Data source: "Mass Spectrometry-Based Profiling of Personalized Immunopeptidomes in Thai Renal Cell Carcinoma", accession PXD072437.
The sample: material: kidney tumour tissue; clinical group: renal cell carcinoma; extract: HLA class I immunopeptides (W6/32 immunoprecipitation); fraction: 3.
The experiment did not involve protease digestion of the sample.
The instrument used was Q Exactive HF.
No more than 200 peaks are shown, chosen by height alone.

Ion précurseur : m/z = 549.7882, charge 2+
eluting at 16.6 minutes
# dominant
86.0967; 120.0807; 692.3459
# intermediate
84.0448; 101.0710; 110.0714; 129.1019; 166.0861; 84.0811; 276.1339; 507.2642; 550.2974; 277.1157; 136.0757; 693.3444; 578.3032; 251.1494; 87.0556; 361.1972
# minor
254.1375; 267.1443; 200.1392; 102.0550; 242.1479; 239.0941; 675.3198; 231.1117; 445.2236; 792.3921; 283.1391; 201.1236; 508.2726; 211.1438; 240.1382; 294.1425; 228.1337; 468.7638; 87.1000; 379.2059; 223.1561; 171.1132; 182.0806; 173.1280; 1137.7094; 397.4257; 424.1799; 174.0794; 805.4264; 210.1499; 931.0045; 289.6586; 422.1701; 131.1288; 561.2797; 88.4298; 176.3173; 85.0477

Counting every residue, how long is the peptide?
Its length is 9 residues.

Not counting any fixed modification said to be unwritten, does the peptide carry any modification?
The answer is no.

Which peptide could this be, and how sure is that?
HLQQANIQF - 99%

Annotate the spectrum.
86.0967 imm. L/I, 120.0807 imm. F, 692.3459 b6+, 84.0448 imm. Q-NH3, 101.0710 imm. Q, 110.0714 imm. H, 166.0861 y1+, 276.1339 y2-H2O+, 507.2642 b4+, 277.1157 y2-NH3+, 693.3444 b6+ 13C, 578.3032 b5+, 251.1494 b2+, 87.0556 imm. N, 361.1972 b3-H2O+, 254.1375 b4++, 200.1392 internal-NI-CO, 242.1479 internal-LQ, 675.3198 b6-NH3+, 508.2726 b4+ 13C, 294.1425 y2+, 228.1337 internal-NI, 87.1000 imm. L/I 13C, 379.2059 b3+, 223.1561 a2+, 805.4264 b7+, 289.6586 b5++, 561.2797 b5-NH3+, 85.0477 imm. Q-NH3 13C

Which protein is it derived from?
Cytoplasmic dynein 1 heavy chain 1 (DYNC1H1, Q14204), residues 3535 to 3543.

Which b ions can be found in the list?
b2, b3, b4, b5, b6 and b7.

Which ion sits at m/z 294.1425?
The signal at m/z 294.1425 corresponds to y2+, namely the last 2 residues (QF), charge 1+.